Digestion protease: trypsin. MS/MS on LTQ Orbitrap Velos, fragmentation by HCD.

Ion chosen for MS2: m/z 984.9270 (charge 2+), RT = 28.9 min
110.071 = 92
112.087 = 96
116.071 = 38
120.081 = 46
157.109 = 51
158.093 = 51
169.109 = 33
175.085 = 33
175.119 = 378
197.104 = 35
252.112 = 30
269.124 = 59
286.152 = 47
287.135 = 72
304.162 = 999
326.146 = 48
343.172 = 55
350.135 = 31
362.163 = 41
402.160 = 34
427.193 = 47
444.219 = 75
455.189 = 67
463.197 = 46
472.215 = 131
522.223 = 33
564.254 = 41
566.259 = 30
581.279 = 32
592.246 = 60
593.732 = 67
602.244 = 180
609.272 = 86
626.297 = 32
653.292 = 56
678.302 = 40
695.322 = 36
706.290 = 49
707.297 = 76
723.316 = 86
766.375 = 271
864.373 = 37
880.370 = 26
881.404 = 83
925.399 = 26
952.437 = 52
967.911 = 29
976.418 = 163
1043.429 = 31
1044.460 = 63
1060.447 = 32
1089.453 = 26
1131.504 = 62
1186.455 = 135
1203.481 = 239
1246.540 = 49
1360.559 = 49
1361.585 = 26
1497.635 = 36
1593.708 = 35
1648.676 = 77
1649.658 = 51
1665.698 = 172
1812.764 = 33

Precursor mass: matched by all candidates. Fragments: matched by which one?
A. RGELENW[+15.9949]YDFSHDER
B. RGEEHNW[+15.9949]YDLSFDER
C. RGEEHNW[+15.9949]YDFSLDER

RGEEHNW[+15.9949]YDLSFDER, choice B.

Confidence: fairly confident, 90%
Fragment matches:
110.071	immonium H
112.087	immonium R-17
120.081	immonium F
157.109	y1-18
158.093	y1-17
175.119	y1
197.104	b2-17
252.112	HN internal
286.152	y2-18
287.135	y2-17
304.162	y2
326.146	b3-17
343.172	b3
350.135	SFD internal
402.160	y3-17
444.219	a4
455.189	b4-17
463.197	b7^2
472.215	b4
566.259	y4
581.279	a5
592.246	b5-17
593.732	b9-17^2
602.244	b9^2
609.272	b5
653.292	y5
695.322	a6
706.290	b6-17
723.316	b6
766.375	y6
864.373	y7-17
881.404	y7
925.399	b7
976.418	parent-17^2
1044.460	y8
1186.455	b9-17
1203.481	b9
1246.540	y9
1360.559	y10
1497.635	y11
1648.676	b13-17
1665.698	b13
1812.764	y14